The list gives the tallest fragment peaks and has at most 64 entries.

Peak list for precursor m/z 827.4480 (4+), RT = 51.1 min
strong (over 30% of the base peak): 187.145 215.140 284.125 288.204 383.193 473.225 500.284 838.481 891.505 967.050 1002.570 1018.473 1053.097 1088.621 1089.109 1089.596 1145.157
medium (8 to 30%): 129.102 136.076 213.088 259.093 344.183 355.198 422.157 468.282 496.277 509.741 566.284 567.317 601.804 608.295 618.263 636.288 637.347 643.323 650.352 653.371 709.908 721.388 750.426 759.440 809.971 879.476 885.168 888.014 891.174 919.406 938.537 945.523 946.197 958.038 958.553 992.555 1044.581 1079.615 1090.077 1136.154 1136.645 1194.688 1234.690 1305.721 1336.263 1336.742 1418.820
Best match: TLEEYPDAVIATAGTVGTVIANKLEIHPDIR
ID confidence: high
Modifications: none
Chemical formula: C147H240N38O48
Calculated monoisotopic mass: 3305.7507 Da
Bonds covered: 24 of 30
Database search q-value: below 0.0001
Protein match: Conserved hypothetical archaeal protein (MMP1052, Q6LYD9)
Position in protein: 181-211
Species: Methanococcus maripaludis
Observed mass: 3305.763 Da
Assignments:
- 288.204: y2 +IR
- 500.284: y4 +PD
- 637.347: y5 +H
- 750.426: y6 +I
- 879.476: y7 +E
- 992.555: y8 +L
- 1234.690: y10 +NK
- 1305.721: y11 +A
- 653.371: y11²⁺
- 1418.820: y12 +I
- 709.908: y12²⁺
- 759.440: y13²⁺ +V
- 809.971: y14²⁺ +T
- 838.481: y15²⁺ +G
- 888.014: y16²⁺ +V
- 938.537: y17²⁺ +T
- 967.050: y18²⁺ +G
- 1002.570: y19²⁺ +A
- 1053.097: y20²⁺ +T
- 1088.621: y21²⁺ +A
- 1145.157: y22²⁺ +I
- 1194.688: y23²⁺ +V
- 1336.263: y26²⁺ +PDA
- 891.174: y26³⁺
- 945.523: y27³⁺ +Y
- 215.140: b2 +TL
- 344.183: b3 +E
- 473.225: b4 +E
- 636.288: b5 +Y
- 919.406: b8 +PDA
- 1018.473: b9 +V
- 958.038: y18-H2O²⁺
- 1044.581: y20-NH3²⁺
- 1079.615: y21-H2O²⁺
- 1136.154: y22-H2O²⁺
- 1136.645: y22-NH3²⁺
- 187.145: a2
- 608.295: a5
- 213.088: internal PD
- 259.093: internal EE
- 284.125: internal PDA
- 383.193: internal PDAV
- 422.157: internal EEY
- 496.277: internal PDAVI
- 567.317: internal PDAVIA
- 136.076: Y immonium
- 891.505: y26³⁺ 13C

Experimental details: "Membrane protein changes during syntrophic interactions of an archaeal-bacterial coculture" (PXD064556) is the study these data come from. The study covers Nitratidesulfovibrio vulgaris str. Hildenborough and Methanococcus maripaludis S2. The sample: treatment: monoculture; material: whole cells; medium: CCMA medium, anaerobic, 37 °C; time: stationary phase. Digestion: trypsin. Spectra were acquired by HCD fragmentation; the instrument was Orbitrap Exploris 480.